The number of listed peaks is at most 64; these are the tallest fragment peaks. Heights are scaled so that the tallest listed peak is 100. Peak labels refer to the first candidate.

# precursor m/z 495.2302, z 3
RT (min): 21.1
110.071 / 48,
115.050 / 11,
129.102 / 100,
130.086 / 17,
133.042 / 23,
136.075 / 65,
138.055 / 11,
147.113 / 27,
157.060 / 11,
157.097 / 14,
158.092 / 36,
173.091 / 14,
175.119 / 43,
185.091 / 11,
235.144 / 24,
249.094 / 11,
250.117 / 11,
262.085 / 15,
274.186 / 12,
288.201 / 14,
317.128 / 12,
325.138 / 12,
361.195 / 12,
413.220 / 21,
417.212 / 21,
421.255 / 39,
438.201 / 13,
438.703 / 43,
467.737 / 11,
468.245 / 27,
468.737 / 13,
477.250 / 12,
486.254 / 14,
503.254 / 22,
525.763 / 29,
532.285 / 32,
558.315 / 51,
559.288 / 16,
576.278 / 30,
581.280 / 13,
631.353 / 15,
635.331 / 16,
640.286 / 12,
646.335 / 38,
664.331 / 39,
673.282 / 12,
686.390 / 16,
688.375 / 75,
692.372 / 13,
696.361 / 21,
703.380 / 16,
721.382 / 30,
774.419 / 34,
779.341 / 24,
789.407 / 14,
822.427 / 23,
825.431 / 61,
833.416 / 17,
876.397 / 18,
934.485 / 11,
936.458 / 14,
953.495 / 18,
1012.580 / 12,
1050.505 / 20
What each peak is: 175.119 -> y1 | 274.186 -> y2 | 421.255 -> y3 | 558.315 -> y4 | 721.382 -> y5 | 361.195 -> y5++ | 822.427 -> y6 | 936.458 -> y7 | 468.737 -> y7++ | 1050.505 -> y9 | 525.763 -> y9++ | 576.278 -> y10++ | 158.092 -> a2 | 110.071 -> Imm-H | 136.075 -> Imm-Y
Best match: NAM(ox)TGGNTYHFVR 0.99
Modifications: oxidation on M3
Molecular formula: C63H94N20O20S
Theoretical neutral mass: 1482.6674 Da
Error: +0.9 ppm
Protein's organism: Toxoplasma gondii
Residues whose order the peaks leave open: N1-M3

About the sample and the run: The sample comes from Toxoplasma gondii ME49. Recorded for this sample: strain: ME49; extract: in-gel tryptic digest. The proteins underwent trypsin digestion. Acquisition was done on Orbitrap Eclipse.